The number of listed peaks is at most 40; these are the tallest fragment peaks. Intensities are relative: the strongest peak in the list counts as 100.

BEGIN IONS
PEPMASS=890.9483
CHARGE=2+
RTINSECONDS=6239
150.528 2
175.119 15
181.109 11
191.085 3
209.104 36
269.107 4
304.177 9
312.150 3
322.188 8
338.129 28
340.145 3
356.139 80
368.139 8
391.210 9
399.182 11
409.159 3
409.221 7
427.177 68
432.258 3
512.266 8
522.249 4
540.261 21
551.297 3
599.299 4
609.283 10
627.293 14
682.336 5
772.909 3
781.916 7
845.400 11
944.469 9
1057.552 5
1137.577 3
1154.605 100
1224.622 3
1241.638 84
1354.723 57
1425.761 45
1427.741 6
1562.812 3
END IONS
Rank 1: SMHALSPIVYMNYVR
Confidence in the match: almost certain, 99%
PTMs: none
Elemental formula: C80H125N21O21S2
Precursor error: +1.1 ppm
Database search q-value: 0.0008
Order not shown by the fragments: S1-M2, N12-V14
Assignments: y1+ (175.12), y4+ (551.30), y5+ (682.34), y6+ (845.40), y7+ (944.47), y8+ (1057.55), y9+ (1154.61), y10+ (1241.64), y11+ (1354.72), y12+ (1425.76), y13+ (1562.81), y13++ (781.92), b3+ (356.14), b4+ (427.18), b5+ (540.26), b6+ (627.29), y9-NH3+ (1137.58), y10-NH3+ (1224.62), y13-H2O++ (772.91), b3-H2O+ (338.13), b5-H2O+ (522.25), b6-H2O+ (609.28), a2+ (191.09), a4+ (399.18), a5+ (512.27), a6+ (599.30), int(HA-CO) (181.11), int(HA) (209.10), int(MH) (269.11), int(HAL) (322.19), int(MHA) (340.15), int(HALS) (409.22)

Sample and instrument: Taxonomy: Bombyx mori. The sample: material: whole animal; time: egg, freshly laid (white); stage: egg. The sample was digested using trypsin. How were the spectra acquired? On Orbitrap Exploris 480, using HCD.